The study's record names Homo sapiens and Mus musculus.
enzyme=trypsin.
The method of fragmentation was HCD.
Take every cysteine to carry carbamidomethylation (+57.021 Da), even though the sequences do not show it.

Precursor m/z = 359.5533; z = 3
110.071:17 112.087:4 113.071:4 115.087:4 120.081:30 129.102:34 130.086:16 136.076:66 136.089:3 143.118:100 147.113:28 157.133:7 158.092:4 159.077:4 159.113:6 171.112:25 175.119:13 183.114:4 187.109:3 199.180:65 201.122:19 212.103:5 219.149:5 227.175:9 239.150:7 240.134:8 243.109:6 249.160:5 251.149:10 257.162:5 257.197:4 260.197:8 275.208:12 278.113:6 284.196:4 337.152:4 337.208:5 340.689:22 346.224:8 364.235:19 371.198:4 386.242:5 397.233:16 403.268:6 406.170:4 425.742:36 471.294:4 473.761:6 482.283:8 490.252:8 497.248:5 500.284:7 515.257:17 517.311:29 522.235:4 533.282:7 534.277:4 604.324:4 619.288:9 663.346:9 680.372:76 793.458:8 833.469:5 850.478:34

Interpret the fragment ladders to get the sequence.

The precursor has m/z 359.5533 and charge 3+, which gives a neutral mass of 1075.638 Da.

y series, read from the C-terminus, beginning at water plus a proton (19.018):
y1 147.113: +128.095 = K
y2 275.208: +128.095 = K
y3 403.268: +128.060 = Q
y4 517.311: +114.043 = N
y5 680.372: +163.061 = Y
y6 793.458: +113.086 = L/I
y7 850.478: +57.020 = G
Beyond the last y ion, up to the whole peptide (MH+): 226.17 = a gap consistent with L/I + L/I

Series: b; read from: N-terminus; start: a proton (1.007):
b2 227.175: +226.168 = a gap consistent with L/I + L/I
b3 284.196: +57.021 = G

That gives (226.168 Da)GLYNQKK; these steps do not settle the rest. L is written for L/I.

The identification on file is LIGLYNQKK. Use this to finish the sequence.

LI accounts for the 226.168 gap (calc. 226.168).
Peptide mass: 1075.639 Da (calculated).

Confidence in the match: 99%
Ion assignments:
m/z 143.118: internal IG-28
m/z 680.372: y5
m/z 136.076: imm Y
m/z 199.180: a2
m/z 425.742: y7^2+
m/z 129.102: y1-18
m/z 850.478: y7
m/z 517.311: y4
m/z 147.113: y1
m/z 171.112: internal IG
m/z 340.689: y5^2+
m/z 397.233: y6^2+
m/z 130.086: y1-17
m/z 275.208: y2
m/z 663.346: y5-17
m/z 227.175: b2
m/z 793.458: y6
m/z 482.283: y8^2+
m/z 500.284: y4-17
m/z 278.113: internal YN
m/z 403.268: y3
m/z 243.109: internal NQ
m/z 257.162: internal QK
m/z 386.242: y3-17
m/z 406.170: internal YNQ
m/z 284.196: b3
m/z 257.197: y2-18